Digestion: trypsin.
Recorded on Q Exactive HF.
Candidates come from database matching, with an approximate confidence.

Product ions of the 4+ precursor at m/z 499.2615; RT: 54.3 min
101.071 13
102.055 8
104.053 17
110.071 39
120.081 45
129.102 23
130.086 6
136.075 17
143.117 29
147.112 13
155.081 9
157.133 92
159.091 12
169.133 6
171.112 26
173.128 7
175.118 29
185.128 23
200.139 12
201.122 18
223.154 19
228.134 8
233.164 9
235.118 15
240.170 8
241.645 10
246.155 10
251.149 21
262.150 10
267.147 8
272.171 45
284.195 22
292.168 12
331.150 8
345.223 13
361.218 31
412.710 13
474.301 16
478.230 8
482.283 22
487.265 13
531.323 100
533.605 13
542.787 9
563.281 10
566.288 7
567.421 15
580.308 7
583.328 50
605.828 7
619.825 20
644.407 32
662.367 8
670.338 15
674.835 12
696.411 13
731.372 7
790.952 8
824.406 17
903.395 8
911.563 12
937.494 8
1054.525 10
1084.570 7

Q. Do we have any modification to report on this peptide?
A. None to report.

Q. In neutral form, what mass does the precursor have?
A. Evaluating 4 × (m/z − 1.00728) gives 1993.017 Da.

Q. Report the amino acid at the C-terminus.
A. Arginine (R)

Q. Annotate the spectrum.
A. a2 = 157.13; y5 = 583.33; immonium F = 120.08; immonium H = 110.07; y1 = 175.12; b2 = 185.13; y4 = 482.28; y3 = 345.22; immonium Q = 101.07; y6 = 696.41; y13+++ = 533.61; y5++ = 292.17; y11++ = 674.84; y9 = 1054.53; y4++ = 241.65; y2 = 246.16; b5++ = 267.15; y12++ = 731.37

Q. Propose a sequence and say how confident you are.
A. AINPHIFFDDQITHVAR
Assignment confidence: very strong, 99%

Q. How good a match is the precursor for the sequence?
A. m/z (calc) = 499.2615; error = 0.0 ppm.

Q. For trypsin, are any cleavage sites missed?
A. No, none.

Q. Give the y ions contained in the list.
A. y1, y2, y3, y4, y5, y6, y9, y11, y12 and y13.

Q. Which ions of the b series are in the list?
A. b2 and b5.